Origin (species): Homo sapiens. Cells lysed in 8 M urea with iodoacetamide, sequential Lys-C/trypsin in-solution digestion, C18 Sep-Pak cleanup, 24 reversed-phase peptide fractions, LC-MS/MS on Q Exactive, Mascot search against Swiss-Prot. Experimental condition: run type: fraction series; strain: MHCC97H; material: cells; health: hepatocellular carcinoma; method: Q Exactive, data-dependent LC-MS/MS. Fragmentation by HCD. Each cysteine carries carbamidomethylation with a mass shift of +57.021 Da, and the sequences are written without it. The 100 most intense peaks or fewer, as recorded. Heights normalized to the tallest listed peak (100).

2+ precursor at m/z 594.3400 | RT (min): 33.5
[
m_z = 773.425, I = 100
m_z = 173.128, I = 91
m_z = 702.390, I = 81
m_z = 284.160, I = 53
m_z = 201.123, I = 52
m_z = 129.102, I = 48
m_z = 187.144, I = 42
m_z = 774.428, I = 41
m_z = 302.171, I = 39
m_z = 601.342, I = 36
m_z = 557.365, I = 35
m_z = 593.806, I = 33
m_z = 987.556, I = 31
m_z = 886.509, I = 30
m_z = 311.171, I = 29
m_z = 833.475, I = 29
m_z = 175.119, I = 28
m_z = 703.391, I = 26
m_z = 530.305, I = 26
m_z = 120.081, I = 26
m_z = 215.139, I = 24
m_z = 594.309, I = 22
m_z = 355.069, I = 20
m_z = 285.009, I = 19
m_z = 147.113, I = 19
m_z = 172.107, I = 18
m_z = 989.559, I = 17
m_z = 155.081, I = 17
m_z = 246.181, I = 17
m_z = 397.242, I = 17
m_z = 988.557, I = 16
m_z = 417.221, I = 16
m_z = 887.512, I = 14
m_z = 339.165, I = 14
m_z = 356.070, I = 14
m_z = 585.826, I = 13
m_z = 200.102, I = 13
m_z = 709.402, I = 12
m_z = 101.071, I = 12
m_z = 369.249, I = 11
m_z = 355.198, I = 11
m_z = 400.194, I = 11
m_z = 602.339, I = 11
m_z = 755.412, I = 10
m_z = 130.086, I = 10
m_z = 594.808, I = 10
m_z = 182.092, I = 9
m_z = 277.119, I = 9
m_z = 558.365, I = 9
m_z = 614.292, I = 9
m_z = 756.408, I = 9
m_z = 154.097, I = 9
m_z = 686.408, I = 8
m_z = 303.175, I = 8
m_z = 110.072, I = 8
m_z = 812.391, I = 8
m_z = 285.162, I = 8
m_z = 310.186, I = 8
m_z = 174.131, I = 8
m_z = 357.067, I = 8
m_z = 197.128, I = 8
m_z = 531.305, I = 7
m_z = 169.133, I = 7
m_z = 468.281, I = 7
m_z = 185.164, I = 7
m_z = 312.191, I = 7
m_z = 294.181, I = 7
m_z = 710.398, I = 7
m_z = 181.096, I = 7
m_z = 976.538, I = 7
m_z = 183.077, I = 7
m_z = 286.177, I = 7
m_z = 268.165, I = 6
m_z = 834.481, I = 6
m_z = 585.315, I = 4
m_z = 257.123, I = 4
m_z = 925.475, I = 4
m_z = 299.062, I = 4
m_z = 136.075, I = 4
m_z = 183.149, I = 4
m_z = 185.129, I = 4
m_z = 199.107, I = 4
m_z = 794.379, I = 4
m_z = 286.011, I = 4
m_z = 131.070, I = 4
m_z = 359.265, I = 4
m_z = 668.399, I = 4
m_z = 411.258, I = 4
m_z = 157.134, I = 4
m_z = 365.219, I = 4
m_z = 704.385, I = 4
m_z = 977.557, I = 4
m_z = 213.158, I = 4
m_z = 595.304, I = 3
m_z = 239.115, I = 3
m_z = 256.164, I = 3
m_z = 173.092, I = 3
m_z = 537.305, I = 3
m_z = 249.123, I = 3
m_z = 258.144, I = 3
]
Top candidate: SLTLATAINQR - confident
Monoisotopic mass: 1186.6670 Da
Precursor error: -1.3 ppm
Explained intensity: 58%
Protein: E3 ubiquitin-protein ligase RNF213 (RNF213, Q63HN8)
Protein positions: 1533-1543
Protein's organism: Homo sapiens
Peaks accounted for:
m/z 773.425: y7
m/z 173.128: a2
m/z 702.390: y6
m/z 284.160: b3-H2O
m/z 201.123: b2
m/z 187.144: internal LT-CO
m/z 774.428: y7 iso1
m/z 302.171: b3
m/z 601.342: y5
m/z 987.556: y9
m/z 886.509: y8
m/z 175.119: y1
m/z 703.391: y6 iso1
m/z 530.305: y4
m/z 215.139: internal LT
m/z 989.559: y9 iso2
m/z 155.081: internal AT-H2O
m/z 397.242: b4-H2O
m/z 988.557: y9 iso1
m/z 417.221: y3
m/z 887.512: y8 iso1
m/z 585.826: parent-NH3++
m/z 101.071: immonium Q
m/z 400.194: y3-NH3
m/z 755.412: y7-H2O
m/z 303.175: b3 iso1
m/z 285.162: b3-H2O iso1
m/z 174.131: a2 iso1
m/z 197.128: internal LT-H2O
m/z 531.305: y4 iso1
m/z 468.281: b5-H2O
m/z 286.177: internal TLA
m/z 268.165: internal TLA-H2O
m/z 185.129: internal LA
m/z 157.134: internal LA-CO
m/z 173.092: internal AT